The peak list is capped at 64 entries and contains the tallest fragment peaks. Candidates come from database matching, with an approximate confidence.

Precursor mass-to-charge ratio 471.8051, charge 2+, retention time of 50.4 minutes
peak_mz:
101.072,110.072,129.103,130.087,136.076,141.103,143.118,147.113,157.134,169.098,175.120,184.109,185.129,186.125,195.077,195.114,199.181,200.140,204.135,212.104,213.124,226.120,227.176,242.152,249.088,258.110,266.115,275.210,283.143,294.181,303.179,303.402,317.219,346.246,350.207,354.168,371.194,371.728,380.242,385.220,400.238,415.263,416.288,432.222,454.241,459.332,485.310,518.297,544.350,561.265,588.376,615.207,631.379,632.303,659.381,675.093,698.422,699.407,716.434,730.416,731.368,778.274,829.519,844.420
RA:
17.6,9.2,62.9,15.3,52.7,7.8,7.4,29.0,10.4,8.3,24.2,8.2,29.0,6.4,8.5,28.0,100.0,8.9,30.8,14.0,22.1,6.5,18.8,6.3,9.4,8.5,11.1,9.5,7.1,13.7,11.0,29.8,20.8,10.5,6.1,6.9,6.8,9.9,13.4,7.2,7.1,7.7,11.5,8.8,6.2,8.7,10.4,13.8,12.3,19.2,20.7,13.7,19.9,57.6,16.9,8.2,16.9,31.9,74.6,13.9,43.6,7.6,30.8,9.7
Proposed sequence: IIQEIAKK (99%)
Theoretical neutral mass: 941.5910 Da; Share of listed intensity explained: 39%; Backbone bonds with an ion: 7 of 7; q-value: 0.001; From protein: RE37995p (mIF2, Q8MS23); Order not shown by the fragments: none
Annotation: 147.113 y1; 275.210 y2; 346.246 y3; 459.332 y4; 588.376 y5; 716.434 y6; 829.519 y7; 415.263 y7++; 227.176 b2; 129.103 y1-H2O; 130.087 y1-NH3; 698.422 y6-H2O; 699.407 y6-NH3; 350.207 y6-NH3++; 199.181 a2; 371.194 IQE internal; 101.072 imm. Q
Looks chimeric with: NPANGAVIGK [z=2] - 204.135 y2; 212.104 b2; 283.143 b3; 317.219 y3; 416.288 y4; 544.350 y6

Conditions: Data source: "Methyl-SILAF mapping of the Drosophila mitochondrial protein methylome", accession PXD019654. Organism(s): Drosophila melanogaster. Enzyme: trypsin. MS/MS fragmentation: HCD.